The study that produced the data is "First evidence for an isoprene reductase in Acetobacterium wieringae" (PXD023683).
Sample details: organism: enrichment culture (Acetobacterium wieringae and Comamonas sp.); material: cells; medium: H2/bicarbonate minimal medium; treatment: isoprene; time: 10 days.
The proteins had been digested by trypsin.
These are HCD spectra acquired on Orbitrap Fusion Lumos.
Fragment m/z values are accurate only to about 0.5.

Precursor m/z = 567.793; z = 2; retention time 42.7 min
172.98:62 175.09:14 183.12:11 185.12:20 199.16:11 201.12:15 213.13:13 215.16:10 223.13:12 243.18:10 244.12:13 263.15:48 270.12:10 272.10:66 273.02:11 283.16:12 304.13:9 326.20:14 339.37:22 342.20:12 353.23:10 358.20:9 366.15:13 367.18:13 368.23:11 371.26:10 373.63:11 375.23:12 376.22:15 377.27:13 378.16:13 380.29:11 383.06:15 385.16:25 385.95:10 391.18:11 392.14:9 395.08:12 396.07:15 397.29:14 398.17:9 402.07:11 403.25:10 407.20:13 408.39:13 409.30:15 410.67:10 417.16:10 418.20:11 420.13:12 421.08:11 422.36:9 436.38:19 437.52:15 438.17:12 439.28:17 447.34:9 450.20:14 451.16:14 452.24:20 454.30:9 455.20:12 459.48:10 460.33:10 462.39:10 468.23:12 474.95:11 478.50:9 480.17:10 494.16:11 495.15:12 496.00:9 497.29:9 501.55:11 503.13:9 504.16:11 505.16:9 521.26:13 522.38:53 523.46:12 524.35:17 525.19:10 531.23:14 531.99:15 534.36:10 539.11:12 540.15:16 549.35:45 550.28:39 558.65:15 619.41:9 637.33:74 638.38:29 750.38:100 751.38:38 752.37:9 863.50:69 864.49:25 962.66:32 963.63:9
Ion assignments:
ion	m/z
b1+	172.98
y1+	175.09
a2+	244.12
b2+	272.10
y2+	304.13
y3+	375.23
b3+	385.16
y4+	522.38
y4+ M+1	523.46
y5+	637.33
y5+ M+1	638.38
y6+	750.38
y6+ M+1	751.38
y7+	863.50
y7+ M+1	864.49
y8+	962.66
y8+ M+1	963.63
Assignment: (+43.01)-EVLLDFAER [moderate, 65%]
Observed mass: 1133.571 Da